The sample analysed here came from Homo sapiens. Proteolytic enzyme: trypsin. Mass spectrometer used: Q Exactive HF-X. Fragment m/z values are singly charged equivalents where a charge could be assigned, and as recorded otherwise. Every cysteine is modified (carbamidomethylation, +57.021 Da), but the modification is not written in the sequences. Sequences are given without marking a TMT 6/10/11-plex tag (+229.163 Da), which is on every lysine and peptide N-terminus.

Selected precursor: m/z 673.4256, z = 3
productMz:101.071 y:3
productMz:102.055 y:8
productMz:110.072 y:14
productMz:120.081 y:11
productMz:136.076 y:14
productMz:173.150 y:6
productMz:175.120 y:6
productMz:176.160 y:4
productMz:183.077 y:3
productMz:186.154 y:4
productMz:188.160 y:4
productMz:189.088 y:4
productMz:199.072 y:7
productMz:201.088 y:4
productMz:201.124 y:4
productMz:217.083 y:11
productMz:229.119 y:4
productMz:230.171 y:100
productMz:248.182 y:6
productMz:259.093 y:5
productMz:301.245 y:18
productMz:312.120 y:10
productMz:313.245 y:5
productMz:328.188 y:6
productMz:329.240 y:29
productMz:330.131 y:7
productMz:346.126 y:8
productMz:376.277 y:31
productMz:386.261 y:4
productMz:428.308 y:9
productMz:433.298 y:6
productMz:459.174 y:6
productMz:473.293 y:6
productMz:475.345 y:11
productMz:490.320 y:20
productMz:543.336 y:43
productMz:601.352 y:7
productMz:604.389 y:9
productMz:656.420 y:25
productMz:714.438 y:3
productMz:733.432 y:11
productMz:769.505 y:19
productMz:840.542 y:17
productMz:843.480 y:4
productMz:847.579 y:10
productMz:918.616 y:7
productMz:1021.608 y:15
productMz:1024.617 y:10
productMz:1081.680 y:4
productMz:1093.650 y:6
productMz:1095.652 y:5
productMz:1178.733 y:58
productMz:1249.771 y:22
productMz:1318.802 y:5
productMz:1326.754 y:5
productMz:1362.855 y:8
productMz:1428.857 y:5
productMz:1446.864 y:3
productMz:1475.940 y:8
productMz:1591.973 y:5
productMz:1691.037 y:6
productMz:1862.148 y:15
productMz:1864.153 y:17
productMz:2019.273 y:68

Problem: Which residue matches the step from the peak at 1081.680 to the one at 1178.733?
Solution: Taking the difference yields 97.053, in agreement with proline (P), residue mass 97.053.

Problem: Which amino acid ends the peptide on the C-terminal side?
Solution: It is lysine (K).

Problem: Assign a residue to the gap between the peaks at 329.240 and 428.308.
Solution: Peak-to-peak difference 99.068; matches valine (V), residue mass 99.068.

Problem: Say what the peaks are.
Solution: y(1) +K = 376.277 | y(2) +G = 433.298 | y(3) +G = 490.320 | y(4) +K = 847.579 | y(5) +A = 918.616 | y(6) +Y = 1081.680 | y(7) +P = 1178.733 | y(8) +A = 1249.771 | y(9) +L = 1362.855 | y(10) +L = 1475.940 | b(1) +V = 329.240 | b(2) +V = 428.308 | b(3) +D = 543.336 | b(4) +L = 656.420 | b(5) +L = 769.505 | b(6) +A = 840.542 | y(3)-NH3 = 473.293 | a(1) = 301.245 | internal-DL-CO = 201.124 | internal-DL = 229.119 | internal-VDL = 328.188 | Imm-Y = 136.076 | cleaved tag = 230.171

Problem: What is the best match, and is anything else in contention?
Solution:
1) VVDLLAPYAKGGK, 99%